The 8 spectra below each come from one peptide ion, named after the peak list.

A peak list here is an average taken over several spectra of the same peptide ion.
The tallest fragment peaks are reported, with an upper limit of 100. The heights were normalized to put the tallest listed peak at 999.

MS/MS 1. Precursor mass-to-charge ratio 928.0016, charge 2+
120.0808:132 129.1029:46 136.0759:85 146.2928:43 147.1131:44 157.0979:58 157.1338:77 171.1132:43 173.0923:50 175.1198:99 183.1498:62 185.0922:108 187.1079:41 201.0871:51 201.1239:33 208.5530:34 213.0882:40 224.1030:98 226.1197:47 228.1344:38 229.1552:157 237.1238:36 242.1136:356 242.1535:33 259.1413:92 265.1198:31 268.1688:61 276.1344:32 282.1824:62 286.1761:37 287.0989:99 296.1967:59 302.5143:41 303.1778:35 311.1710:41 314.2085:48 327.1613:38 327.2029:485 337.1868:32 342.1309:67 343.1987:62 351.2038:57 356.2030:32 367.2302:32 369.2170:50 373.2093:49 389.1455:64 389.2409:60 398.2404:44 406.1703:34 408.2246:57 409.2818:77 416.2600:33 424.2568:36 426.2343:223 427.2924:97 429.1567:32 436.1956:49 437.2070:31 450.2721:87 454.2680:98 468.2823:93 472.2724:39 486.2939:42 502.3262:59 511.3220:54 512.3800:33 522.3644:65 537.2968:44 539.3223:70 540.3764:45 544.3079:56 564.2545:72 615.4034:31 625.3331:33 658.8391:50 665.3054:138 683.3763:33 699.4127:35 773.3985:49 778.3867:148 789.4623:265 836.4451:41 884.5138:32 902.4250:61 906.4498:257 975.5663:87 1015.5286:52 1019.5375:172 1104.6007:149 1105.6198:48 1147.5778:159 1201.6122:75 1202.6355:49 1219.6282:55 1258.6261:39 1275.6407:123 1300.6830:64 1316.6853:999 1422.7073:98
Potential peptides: {"AIPSGIPDESVPLYLQR": "99%"}
PTMs: none
Residues whose order the peaks leave open: A1-P3, S10-V11, P12-Y14
Ion assignments:
136.0759 → imm. Y
157.1338 → a2
175.1198 → y1
224.1030 → int(PSG-H2O)
242.1136 → int(PSG)
268.1688 → int(GIP)
282.1824 → b3
303.1778 → y2
342.1309 → int(PDE)
351.2038 → b4-H2O
369.2170 → b4
398.2404 → a5
408.2246 → b5-H2O
416.2600 → y3
426.2343 → b5
429.1567 → int(PDES)
511.3220 → a6
539.3223 → b6
658.8391 → y11²⁺
789.4623 → y6
975.5663 → y8
1104.6007 → y9
1105.6198 → y9 M+1
1201.6122 → y10-H2O
1202.6355 → y10-H2O M+1
1219.6282 → y10
1316.6853 → y11

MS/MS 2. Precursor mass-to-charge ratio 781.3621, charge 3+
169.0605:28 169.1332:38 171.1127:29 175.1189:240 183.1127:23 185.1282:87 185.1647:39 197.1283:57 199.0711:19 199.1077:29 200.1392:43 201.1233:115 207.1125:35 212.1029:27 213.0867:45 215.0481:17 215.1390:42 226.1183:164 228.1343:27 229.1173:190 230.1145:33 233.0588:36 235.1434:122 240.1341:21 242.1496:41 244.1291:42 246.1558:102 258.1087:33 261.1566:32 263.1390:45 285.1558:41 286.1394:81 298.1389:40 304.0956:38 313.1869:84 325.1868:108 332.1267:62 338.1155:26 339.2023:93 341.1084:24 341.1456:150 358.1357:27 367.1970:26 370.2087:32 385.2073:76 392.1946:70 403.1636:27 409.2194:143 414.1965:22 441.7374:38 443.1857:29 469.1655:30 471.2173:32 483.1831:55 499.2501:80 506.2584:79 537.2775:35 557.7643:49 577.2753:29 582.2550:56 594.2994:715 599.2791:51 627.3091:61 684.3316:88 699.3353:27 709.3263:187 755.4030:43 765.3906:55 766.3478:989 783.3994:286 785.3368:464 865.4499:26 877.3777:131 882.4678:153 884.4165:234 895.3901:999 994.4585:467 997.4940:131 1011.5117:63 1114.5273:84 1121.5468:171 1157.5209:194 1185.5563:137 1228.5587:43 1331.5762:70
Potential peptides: {"ALQGEQGVVECAYVEGDGQYAR": "99%"}
PTMs: none
Residues whose order the peaks leave open: A1-L2
Ion assignments:
175.1189 → y1
185.1282 → b2
201.1233 → int(VE-CO)
215.0481 → int(EC-H2O)
229.1173 → int(VE)
230.1145 → int(EQ-CO)
233.0588 → int(EC)
235.1434 → int(YV-CO)
242.1496 → int(LQ)
246.1558 → y2
258.1087 → int(EQ)
263.1390 → int(YV)
285.1558 → int(QGV)
286.1394 → int(VEG)
304.0956 → int(ECA)
313.1869 → b3
332.1267 → int(VEC)
338.1155 → int(CAY)
358.1357 → int(GDGQ)
370.2087 → b4
385.2073 → int(GVVE)
392.1946 → y3-NH3
403.1636 → int(VECA)
409.2194 → y3
414.1965 → int(EQGV)
443.1857 → int(QGEQ)
499.2501 → b5
537.2775 → y4
577.2753 → y5-NH3
594.2994 → y5
627.3091 → b6
684.3316 → b7
709.3263 → y6
755.4030 → a8
765.3906 → b8-H2O
766.3478 → y7
783.3994 → b8
877.3777 → y8-H2O
882.4678 → b9
895.3901 → y8
994.4585 → y9
1011.5117 → b10
1114.5273 → b11
1157.5209 → y10
1185.5563 → b12
1228.5587 → y11
1331.5762 → y12

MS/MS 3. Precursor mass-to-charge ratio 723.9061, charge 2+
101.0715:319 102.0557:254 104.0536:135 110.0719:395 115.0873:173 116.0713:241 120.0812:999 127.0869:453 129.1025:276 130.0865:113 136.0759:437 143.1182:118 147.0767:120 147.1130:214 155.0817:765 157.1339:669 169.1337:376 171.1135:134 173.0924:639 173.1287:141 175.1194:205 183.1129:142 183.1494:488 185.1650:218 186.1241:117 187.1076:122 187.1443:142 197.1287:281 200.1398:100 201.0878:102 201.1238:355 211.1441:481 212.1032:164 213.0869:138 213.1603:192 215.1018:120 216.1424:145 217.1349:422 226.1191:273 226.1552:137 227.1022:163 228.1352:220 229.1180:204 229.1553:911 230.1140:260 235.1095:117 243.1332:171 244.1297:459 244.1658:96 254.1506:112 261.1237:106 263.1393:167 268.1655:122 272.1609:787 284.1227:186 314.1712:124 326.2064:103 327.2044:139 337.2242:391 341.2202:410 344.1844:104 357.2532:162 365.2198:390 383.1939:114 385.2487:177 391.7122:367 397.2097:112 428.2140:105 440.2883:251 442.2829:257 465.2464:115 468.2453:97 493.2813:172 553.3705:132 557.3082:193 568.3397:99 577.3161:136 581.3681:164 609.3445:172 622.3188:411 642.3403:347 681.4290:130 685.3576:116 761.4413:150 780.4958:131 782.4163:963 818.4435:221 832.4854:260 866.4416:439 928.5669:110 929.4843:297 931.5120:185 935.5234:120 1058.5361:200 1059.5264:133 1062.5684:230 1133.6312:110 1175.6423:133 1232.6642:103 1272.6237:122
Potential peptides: {"ALESTLAAITESLK": "90%"}
PTMs: none
Residues whose order the peaks leave open: A1-E3, S4-L6, A8-I9, T10-L13
Ion assignments:
102.0557 → imm. E
129.1025 → y1-H2O
130.0865 → y1-NH3
147.1130 → y1
157.1339 → a2
314.1712 → b3
383.1939 → b4-H2O
577.3161 → y5
761.4413 → y7
832.4854 → y8
1133.6312 → y11

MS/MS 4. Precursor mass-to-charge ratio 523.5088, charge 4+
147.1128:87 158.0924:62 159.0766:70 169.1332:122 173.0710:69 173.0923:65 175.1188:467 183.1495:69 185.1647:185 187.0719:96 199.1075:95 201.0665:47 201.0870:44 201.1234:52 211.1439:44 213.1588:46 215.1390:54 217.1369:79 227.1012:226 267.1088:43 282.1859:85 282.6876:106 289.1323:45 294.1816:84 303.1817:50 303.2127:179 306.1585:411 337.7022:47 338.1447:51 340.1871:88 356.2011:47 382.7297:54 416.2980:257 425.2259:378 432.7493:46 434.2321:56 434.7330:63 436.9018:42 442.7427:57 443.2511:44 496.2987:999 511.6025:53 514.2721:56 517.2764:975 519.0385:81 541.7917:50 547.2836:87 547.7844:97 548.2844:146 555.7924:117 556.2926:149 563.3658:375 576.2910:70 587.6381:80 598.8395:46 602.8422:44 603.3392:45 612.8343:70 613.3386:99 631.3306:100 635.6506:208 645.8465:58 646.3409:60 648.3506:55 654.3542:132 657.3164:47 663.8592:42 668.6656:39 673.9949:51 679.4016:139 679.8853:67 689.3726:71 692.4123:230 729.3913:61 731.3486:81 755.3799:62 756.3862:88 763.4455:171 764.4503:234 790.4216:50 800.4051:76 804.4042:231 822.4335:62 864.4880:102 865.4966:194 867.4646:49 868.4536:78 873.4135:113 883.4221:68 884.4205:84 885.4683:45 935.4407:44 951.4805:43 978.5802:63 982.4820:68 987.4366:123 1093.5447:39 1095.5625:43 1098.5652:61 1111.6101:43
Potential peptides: {"ADGSLDRDLDSRIELEMR": "99%"}
PTMs: none
Residues whose order the peaks leave open: G3-S4, L5-D6, R7-D8, L9-D10, S11-R12, I13-E14, L15-E16
Ion assignments:
158.0924 → y1-NH3
159.0766 → a2
175.1188 → y1
187.0719 → b2
289.1323 → y2-NH3
306.1585 → y2
511.6025 → y12³⁺
517.2764 → y8²⁺
548.2844 → y4
587.6381 → y14³⁺
631.3306 → y10²⁺
635.6506 → y16³⁺
673.9949 → y17³⁺
790.4216 → y6
884.4205 → b16-H2O²⁺

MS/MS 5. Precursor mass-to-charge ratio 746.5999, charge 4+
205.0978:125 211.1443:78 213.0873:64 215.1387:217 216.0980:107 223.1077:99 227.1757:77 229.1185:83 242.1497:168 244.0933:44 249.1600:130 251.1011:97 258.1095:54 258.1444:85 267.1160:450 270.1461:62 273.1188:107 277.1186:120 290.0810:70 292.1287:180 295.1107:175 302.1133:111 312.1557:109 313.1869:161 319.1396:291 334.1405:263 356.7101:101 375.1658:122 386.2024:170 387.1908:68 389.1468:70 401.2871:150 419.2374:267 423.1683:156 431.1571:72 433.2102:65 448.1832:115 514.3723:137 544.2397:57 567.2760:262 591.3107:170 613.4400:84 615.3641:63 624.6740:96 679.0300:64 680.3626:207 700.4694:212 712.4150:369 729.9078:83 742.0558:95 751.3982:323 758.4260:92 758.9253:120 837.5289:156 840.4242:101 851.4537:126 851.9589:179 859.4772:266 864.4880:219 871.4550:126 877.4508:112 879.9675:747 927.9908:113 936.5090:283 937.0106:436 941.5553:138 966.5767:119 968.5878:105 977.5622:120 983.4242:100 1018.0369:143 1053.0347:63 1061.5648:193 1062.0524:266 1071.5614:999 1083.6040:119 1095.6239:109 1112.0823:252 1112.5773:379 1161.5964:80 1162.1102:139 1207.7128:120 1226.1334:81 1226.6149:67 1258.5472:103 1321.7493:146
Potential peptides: {"AEYGDRYQFQTGSDC[Carbamidomethyl]EVILALYQEK": "90%"}
PTMs: carbamidomethylation on C15
Residues whose order the peaks leave open: A1-Q8, F9-Q10, T11-V17, Y22-K25
Ion assignments:
258.1444 → y2-H2O
386.2024 → y3-H2O
387.1908 → y3-NH3
567.2760 → y4
680.3626 → y5
751.3982 → y6
864.4880 → y7
977.5622 → y8
983.4242 → b8
1258.5472 → b10

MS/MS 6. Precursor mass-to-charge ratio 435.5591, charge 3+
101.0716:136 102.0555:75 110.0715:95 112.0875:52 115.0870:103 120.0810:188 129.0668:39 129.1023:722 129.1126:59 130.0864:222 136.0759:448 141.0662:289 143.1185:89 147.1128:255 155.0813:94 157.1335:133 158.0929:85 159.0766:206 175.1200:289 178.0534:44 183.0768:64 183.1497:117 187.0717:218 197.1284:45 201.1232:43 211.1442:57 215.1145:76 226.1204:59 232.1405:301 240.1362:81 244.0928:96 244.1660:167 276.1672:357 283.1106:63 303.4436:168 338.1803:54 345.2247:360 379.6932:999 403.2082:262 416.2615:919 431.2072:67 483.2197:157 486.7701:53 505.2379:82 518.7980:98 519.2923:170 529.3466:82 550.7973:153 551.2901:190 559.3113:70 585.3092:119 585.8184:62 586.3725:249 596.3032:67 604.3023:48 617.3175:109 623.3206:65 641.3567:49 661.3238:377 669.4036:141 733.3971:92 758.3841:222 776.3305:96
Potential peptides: {"ADQEKM[Oxidation]GLALGR": "99%"}
PTMs: oxidation on M6
Residues whose order the peaks leave open: Q3-K5
Ion assignments:
101.0716 → imm. Q
102.0555 → imm. E
112.0875 → imm. R-NH3
129.1126 → imm. R
158.0929 → y1-NH3
159.0766 → a2
175.1200 → y1
187.0717 → b2
215.1145 → y2-NH3
232.1405 → y2
345.2247 → y3
416.2615 → y4
486.7701 → y9-H2O²⁺
529.3466 → y5
550.7973 → y10-H2O²⁺
551.2901 → y10-NH3²⁺
586.3725 → y6
617.3175 → y11²⁺
669.4036 → y7-CH4SO
733.3971 → y7
776.3305 → b7

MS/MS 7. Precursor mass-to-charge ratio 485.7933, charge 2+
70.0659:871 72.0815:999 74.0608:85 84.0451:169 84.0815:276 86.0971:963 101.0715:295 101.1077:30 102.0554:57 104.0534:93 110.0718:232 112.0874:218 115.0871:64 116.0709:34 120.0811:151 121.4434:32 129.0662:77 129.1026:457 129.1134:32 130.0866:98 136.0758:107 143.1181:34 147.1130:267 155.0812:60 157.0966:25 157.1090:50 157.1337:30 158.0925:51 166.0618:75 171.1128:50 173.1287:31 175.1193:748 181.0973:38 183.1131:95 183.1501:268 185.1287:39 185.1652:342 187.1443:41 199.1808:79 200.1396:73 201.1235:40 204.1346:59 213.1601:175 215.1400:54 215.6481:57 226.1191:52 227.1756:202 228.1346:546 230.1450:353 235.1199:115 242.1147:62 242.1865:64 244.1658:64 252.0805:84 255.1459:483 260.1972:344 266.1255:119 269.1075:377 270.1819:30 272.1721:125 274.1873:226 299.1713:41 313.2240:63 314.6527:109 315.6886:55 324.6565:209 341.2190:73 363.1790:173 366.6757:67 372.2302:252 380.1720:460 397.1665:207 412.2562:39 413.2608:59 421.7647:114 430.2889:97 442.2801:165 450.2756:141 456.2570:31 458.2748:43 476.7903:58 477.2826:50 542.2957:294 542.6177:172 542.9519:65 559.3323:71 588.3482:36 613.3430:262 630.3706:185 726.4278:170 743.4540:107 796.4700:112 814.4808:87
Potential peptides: {"AGVLAEVRR": "99%"}
PTMs: none
Residues whose order the peaks leave open: V7-R8
Ion assignments:
72.0815 → imm. V
84.0451 → imm. E-H2O
86.0971 → imm. L/I
101.0715 → a2
102.0554 → imm. E
112.0874 → imm. R-NH3
129.0662 → b2
129.1134 → imm. R
157.1090 → y1-H2O
158.0925 → y1-NH3
175.1193 → y1
200.1396 → a3
228.1346 → b3
270.1819 → int(GVL)
313.2240 → a4
315.6886 → y5²⁺
341.2190 → b4
372.2302 → y6²⁺
412.2562 → b5
413.2608 → y3-NH3
421.7647 → y7²⁺
430.2889 → y3
450.2756 → y8²⁺
456.2570 → int(AEVR)
476.7903 → precursor-H2O²⁺
477.2826 → precursor-NH3²⁺
559.3323 → y4
613.3430 → y5-NH3
630.3706 → y5
726.4278 → y6-NH3
743.4540 → y6
796.4700 → b8

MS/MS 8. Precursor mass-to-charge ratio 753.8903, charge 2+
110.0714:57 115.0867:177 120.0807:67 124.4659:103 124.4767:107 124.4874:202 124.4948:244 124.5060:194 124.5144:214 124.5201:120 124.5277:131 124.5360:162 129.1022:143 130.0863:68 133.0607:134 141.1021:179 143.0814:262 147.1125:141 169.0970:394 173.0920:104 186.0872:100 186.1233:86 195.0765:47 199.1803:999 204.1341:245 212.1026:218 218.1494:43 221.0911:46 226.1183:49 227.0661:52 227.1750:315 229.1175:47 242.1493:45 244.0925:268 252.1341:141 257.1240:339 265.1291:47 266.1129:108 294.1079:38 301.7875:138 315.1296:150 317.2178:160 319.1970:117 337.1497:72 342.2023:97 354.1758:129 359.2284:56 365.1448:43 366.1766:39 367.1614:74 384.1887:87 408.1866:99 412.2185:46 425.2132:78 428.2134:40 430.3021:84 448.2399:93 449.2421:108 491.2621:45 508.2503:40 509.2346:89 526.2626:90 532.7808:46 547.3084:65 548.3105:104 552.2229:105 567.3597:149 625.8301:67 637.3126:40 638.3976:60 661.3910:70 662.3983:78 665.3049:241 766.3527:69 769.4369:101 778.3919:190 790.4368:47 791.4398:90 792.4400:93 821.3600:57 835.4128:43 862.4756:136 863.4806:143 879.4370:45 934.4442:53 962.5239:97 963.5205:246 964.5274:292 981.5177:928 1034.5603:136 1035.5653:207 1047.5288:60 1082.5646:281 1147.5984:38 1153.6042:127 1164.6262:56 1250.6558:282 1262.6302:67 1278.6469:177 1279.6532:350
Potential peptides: {"AANPATPDMAHLLGK": "99%"}
PTMs: none
Residues whose order the peaks leave open: P7-D8
Ion assignments:
110.0714 → imm. H
115.0867 → a2
129.1022 → y1-H2O
130.0863 → y1-NH3
143.0814 → b2
147.1125 → y1
186.1233 → y2-H2O
204.1341 → y2
257.1240 → b3
317.2178 → y3
337.1497 → b4-NH3
354.1758 → b4
384.1887 → int(NPAT)
408.1866 → b5-NH3
425.2132 → b5
430.3021 → y4
491.2621 → y9²⁺
508.2503 → b6-H2O
509.2346 → b6-NH3
526.2626 → b6
532.7808 → y10-H2O²⁺
552.2229 → int(PDMAH)
567.3597 → y5
625.8301 → y12²⁺
638.3976 → y6
665.3049 → int(PDMAHL)
769.4369 → y7
981.5177 → y9
1082.5646 → y10
1153.6042 → y11
1250.6558 → y12

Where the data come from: The sample was prepared from Escherichia coli. Fragmentation used: HCD.